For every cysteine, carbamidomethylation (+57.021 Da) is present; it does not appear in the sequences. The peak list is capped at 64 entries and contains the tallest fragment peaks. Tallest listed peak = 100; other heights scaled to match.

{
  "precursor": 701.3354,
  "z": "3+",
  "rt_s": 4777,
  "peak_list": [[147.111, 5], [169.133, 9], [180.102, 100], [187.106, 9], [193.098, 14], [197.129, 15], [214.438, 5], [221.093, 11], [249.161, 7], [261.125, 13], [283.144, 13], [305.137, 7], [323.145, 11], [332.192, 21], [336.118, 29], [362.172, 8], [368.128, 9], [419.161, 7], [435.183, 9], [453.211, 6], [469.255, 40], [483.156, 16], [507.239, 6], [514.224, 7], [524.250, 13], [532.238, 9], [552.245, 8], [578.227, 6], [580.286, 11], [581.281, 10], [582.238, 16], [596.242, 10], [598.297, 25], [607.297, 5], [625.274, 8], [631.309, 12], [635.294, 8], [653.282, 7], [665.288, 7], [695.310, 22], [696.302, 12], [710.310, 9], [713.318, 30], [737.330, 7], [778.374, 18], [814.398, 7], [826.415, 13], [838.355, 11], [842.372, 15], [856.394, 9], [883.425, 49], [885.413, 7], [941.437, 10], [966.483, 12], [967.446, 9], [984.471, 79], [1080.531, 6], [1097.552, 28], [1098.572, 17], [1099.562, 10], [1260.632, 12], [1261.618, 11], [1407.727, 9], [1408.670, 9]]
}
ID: LM(+15.99)GYDVFYLTGLDEHGQK - 99%
Modified residues: oxidation on M2; Monoisotopic mass: 2100.9826 Da; Precursor mass error: +0.8 ppm; Intensity explained: 61%; Cleavages seen: 13 of 17; From protein: Methionine--tRNA ligase (metG, P67580); Taxon: Streptococcus pneumoniae; Neutral mass: 2100.984 Da
Identified fragments: 147.111: y1; 332.192: y3; 469.255: y4; 598.297: y5; 713.318: y6; 826.415: y7; 883.425: y8; 984.471: y9; 1097.552: y10; 1260.632: y11; 261.125: b2; 596.242: b5; 695.310: b6; 842.372: b7; 580.286: y5-H2O; 696.302: y6-NH3; 967.446: y9-NH3; 1080.531: y10-NH3; 197.129: b2-CH4SO; 532.238: b5-CH4SO; 578.227: b5-H2O; 631.309: b6-CH4SO; 778.374: b7-CH4SO; 941.437: b8-CH4SO; 193.098: internal GY-CO; 221.093: internal GY; 323.145: internal HGQ; 336.118: internal GYD; 362.172: internal DVF; 368.128: internal M(+15.99)GY; 435.183: internal GYDV; 483.156: internal M(+15.99)GYD

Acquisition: The study covers Streptococcus pneumoniae TIGR4 and Streptococcus pneumoniae D39. The sample: strain: TIGR4; genotype: wild type; material: cell lysate; extract: size-exclusion fractions 4-5, >10 kDa, SDS-PAGE band. Digestion: trypsin. The experiment used Q Exactive HF as its mass spectrometer.